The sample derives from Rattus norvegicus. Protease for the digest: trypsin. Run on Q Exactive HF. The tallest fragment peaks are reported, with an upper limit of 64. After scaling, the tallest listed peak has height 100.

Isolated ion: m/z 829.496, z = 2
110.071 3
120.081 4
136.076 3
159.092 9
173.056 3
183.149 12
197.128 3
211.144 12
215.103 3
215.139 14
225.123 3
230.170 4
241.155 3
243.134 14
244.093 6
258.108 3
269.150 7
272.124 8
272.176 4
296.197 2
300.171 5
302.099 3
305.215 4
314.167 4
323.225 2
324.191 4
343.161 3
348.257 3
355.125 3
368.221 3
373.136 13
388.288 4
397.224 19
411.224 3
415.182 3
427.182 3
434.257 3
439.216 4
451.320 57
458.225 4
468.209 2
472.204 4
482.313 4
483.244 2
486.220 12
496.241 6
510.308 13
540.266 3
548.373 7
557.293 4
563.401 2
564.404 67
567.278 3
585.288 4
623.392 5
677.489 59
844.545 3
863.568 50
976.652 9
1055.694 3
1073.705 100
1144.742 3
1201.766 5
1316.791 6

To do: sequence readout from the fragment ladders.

Precursor: m/z 829.496; charge: 2+; neutral mass: 1656.977 Da.

y-ion ladder, read starting at the C-terminus, from H2O plus a proton (19.018):
y1 451.320: +432.302 = K(+304.21)
y2 564.404: +113.084 = L/I
y3 677.489: +113.085 = L/I
y4 863.568: +186.079 = W
y5 976.652: +113.084 = L/I
y6 1073.705: +97.053 = P
y7 1144.742: +71.037 = A
y8 1201.766: +57.024 = G
y9 1316.791: +115.025 = D
Difference between MH+ and the last y ion: 341.19 = an unassigned stretch

b series, reading in from the N-terminus, initial value a proton (1.007):
b2 243.134: +242.127 = tentatively E + L/I, order unknown
b? 585.288: +342.154 = an unassigned stretch

Given the precursor mass, the b ion at 243.134 and the y ion at 1316.791 break bonds that are 99.07 apart: V

Putting the steps together: <242.127>VDGAPLWLLK[TMTpro]. This is not a full sequence. Read L as L or I.

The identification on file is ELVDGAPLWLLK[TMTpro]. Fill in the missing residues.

242.127 Da is EL, whose residues add up to 242.127.
Peptide mass: 1656.978 Da (calculated).

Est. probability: 99%
Fragment annotation:
159.09 imm(W)
173.06 int DG
183.15 int PL-CO
211.14 int PL
215.10 int VD
215.14 a_2
225.12 b_2-H2O
243.13 b_2
244.09 int DGA
272.12 int VDG
272.18 int LW-CO
300.17 int LW
305.22 whole tag
324.19 b_3-H2O
343.16 int VDGA
397.22 int PLW
439.22 b_4-H2O
451.32 y_1
496.24 b_5-H2O
510.31 int PLWL
557.29 a_6
564.40 y_2
567.28 b_6-H2O
585.29 b_6
623.39 int PLWLL
677.49 y_3
863.57 y_4
976.65 y_5
1073.71 y_6
1144.74 y_7
1201.77 y_8
1316.79 y_9